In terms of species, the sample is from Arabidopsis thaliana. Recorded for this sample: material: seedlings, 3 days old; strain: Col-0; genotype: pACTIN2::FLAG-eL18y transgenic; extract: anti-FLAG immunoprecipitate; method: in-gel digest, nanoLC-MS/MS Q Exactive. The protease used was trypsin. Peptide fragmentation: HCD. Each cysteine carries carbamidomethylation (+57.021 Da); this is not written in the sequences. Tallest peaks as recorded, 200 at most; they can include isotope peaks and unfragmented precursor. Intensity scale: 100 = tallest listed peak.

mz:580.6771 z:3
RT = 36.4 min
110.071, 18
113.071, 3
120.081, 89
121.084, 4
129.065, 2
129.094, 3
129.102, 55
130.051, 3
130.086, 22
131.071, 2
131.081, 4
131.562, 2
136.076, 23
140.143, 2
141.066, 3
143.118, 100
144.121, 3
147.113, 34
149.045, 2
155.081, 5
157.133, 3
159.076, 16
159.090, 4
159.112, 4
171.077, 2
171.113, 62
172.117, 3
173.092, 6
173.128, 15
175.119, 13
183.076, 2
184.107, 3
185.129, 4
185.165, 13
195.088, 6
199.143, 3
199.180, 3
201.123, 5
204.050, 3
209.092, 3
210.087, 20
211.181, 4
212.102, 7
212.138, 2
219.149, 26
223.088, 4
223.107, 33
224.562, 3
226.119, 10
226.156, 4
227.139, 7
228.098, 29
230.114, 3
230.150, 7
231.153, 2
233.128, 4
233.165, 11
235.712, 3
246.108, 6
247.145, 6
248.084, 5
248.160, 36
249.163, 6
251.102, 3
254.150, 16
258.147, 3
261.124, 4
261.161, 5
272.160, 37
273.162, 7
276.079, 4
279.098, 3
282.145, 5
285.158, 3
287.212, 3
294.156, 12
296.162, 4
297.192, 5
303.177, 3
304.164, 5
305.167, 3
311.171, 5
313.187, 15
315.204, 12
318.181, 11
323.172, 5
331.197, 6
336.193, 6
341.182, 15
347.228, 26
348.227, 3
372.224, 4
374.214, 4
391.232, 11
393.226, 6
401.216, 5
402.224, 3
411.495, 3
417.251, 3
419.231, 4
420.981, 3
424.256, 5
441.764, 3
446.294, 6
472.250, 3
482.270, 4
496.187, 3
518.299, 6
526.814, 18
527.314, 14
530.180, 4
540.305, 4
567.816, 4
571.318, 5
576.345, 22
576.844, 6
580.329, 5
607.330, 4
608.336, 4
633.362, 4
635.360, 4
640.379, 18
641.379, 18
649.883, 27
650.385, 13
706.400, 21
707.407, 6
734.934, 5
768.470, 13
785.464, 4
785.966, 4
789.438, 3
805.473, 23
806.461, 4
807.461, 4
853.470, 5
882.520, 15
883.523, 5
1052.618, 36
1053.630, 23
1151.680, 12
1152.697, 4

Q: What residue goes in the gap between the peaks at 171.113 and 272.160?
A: They sit 101.047 apart, and that matches threonine (T) (residue mass 101.048).

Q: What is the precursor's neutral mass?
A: 1739.009 Da [(m/z − 1.00728) × 3].

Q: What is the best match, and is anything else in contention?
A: VATGLFVGLNKGHVVTK, 0.99

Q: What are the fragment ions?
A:
mz,ion
110.071,Imm-H
120.081,Imm-F
121.084,Imm-F M+1
129.102,y(1)-18
130.086,y(1)-17
131.081,internal TG-28
141.066,internal TG-18
143.118,a(2)
144.121,a(2) M+1
147.113,y(1)
155.081,internal AT-18
159.076,internal TG
171.113,b(2)
172.117,b(2) M+1
173.092,internal AT
173.128,internal VT-28
195.088,internal GH
199.143,internal VV
201.123,internal VT
212.102,internal ATG-18
219.149,internal FV-28
230.114,internal ATG
230.150,y(2)-18
231.153,y(2)-18 M+1
233.165,internal LF-28
247.145,internal FV
248.160,y(2)
249.163,y(2) M+1
254.150,b(3)-18
261.161,internal LF
272.160,b(3)
273.162,b(3) M+1
285.158,internal GLN
294.156,internal GHV
304.164,internal FVG
311.171,b(4)-18
318.181,internal GLF
347.228,y(3)
393.226,internal GHVV
417.251,internal GLFV
419.231,internal TGLF
424.256,b(5)-18
441.764,y(8)(2+)
446.294,y(4)
518.299,y(10)-17(2+)
526.814,y(10)(2+)
527.314,y(10)(2+) M+1
571.318,b(6)-18
576.345,y(11)(2+)
576.844,y(11)(2+) M+1
640.379,y(6)
649.883,y(12)(2+)
650.385,y(12)(2+) M+1
734.934,y(14)(2+)
768.470,y(7)
785.464,y(15)(2+)
785.966,y(15)(2+) M+1
882.520,y(8)
883.523,y(8) M+1
1052.618,y(10)
1151.680,y(11)

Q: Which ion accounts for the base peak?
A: The annotation at m/z 143.118 is a(2), which stands for the first 2 residues (VA), charge 1+, minus CO.

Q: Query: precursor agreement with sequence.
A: The theoretical value, m/z 580.6771, yields a relative error of 0.0 ppm.

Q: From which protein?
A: Large ribosomal subunit protein eL36x (RPL36C, Q9LZ57), residues 2 to 18 (not unique: other genes encoding it, 1).